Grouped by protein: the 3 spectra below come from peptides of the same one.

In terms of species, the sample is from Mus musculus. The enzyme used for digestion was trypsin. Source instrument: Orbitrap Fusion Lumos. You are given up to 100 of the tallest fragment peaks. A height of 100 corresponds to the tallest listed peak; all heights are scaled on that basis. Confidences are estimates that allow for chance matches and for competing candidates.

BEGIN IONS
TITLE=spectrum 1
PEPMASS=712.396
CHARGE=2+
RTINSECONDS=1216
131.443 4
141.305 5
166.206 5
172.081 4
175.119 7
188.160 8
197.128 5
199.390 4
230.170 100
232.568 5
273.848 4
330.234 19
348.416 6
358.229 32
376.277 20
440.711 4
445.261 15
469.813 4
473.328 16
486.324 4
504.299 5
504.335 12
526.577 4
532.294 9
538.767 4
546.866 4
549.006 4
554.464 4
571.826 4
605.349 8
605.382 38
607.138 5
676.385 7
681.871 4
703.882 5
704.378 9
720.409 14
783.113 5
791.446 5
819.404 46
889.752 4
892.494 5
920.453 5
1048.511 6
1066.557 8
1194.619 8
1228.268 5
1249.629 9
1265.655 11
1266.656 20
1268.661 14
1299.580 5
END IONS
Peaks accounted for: 376.277 is y1 +K[+229.1629], 504.335 is y2 +Q, 605.382 is y3 +T, 720.409 is y4 +D, 791.446 is y5 +A, 892.494 is y6 +T, 1066.557 is y8 +SS, 358.229 is b1 +[+229.1629]-Q, 445.261 is b2 +S, 532.294 is b3 +S, 704.378 is b5 +TA, 819.404 is b6 +D, 920.453 is b7 +T, 1048.511 is b8 +Q, 486.324 is y2-H2O, 330.234 is a1, 504.299 is a3, 676.385 is a5, 703.882 is precursor-NH3 2+, 230.170 is whole tag
Top hit: [+229.1629]-QSSTADTQK[+229.1629]
Reliability: firm

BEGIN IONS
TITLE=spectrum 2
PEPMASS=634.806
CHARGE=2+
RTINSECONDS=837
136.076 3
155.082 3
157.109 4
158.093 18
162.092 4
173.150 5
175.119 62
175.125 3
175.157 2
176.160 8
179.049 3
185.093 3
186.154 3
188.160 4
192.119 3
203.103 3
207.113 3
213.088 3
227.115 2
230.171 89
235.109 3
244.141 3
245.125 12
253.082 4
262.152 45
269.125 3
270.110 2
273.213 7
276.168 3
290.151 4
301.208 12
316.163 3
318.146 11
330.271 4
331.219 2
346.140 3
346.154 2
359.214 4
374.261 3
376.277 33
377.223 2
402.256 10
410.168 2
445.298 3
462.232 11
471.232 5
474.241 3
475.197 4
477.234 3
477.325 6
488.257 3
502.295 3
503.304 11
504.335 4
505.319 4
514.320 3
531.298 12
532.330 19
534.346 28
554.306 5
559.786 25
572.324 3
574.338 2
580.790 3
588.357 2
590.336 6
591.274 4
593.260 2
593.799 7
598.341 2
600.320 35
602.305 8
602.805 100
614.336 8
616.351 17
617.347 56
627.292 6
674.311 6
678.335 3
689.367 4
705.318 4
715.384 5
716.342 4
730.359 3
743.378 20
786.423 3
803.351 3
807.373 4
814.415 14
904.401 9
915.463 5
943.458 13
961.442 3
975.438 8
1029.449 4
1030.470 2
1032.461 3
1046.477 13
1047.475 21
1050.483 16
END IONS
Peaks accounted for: 175.119 is y1 +R, 262.152 is y2 +S, 462.232 is y4 +AE, 591.274 is y5 +E, 301.208 is b1 +[+229.1629]-A, 402.256 is b2 +T, 531.298 is b3 +E, 678.335 is b4 +M[+15.9949], 807.373 is b5 +E, 157.109 is y1-H2O, 158.093 is y1-NH3, 244.141 is y2-H2O, 245.125 is y2-NH3, 674.311 is y6-CH4SO, 803.351 is y7-CH4SO, 904.401 is y8-CH4SO, 614.336 is b4-CH4SO, 743.378 is b5-CH4SO, 814.415 is b6-CH4SO, 943.458 is b7-CH4SO, 273.213 is a1, 374.261 is a2, 503.304 is a3, 602.805 is precursor-CH4SO 2+, 230.171 is whole tag
Top hit: [+229.1629]-ATEM[+15.9949]EAESR
Reliability: firm

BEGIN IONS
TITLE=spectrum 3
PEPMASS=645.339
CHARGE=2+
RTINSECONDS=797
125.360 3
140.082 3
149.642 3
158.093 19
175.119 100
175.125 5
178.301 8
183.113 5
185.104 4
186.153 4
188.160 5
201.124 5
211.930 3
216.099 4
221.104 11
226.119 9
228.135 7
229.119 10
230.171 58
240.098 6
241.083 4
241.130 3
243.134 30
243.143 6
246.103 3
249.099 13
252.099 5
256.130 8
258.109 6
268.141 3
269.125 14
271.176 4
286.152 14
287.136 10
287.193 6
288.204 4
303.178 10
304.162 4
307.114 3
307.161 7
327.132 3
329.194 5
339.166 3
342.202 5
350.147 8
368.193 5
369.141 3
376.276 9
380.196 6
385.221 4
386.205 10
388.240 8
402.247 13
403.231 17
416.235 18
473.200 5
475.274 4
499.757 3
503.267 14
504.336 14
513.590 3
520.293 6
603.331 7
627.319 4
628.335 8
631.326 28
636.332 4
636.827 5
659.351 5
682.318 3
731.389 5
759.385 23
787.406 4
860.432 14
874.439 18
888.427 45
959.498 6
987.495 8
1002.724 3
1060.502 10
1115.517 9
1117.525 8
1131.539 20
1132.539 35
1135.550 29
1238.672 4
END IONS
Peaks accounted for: 175.119 is y1 +R, 303.178 is y2 +Q, 402.247 is y3 +V, 659.351 is y5 +QE, 787.406 is y6 +Q, 874.439 is y7 +S, 287.193 is b1 +[+229.1629]-G, 416.235 is b2 +E, 503.267 is b3 +S, 631.326 is b4 +Q, 759.385 is b5 +Q, 888.427 is b6 +E, 987.495 is b7 +V, 158.093 is y1-NH3, 286.152 is y2-NH3, 385.221 is y3-NH3, 388.240 is a2, 475.274 is a3, 603.331 is a4, 731.389 is a5, 860.432 is a6, 959.498 is a7, 636.332 is precursor-H2O 2+, 636.827 is precursor-NH3 2+, 473.200 is internal ESQQ, 230.171 is whole tag
Top hit: [+229.1629]-GESQQEVQR
Reliability: firm

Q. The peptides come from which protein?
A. Nuclear mitotic apparatus protein 1 (Numa1, E9Q7G0).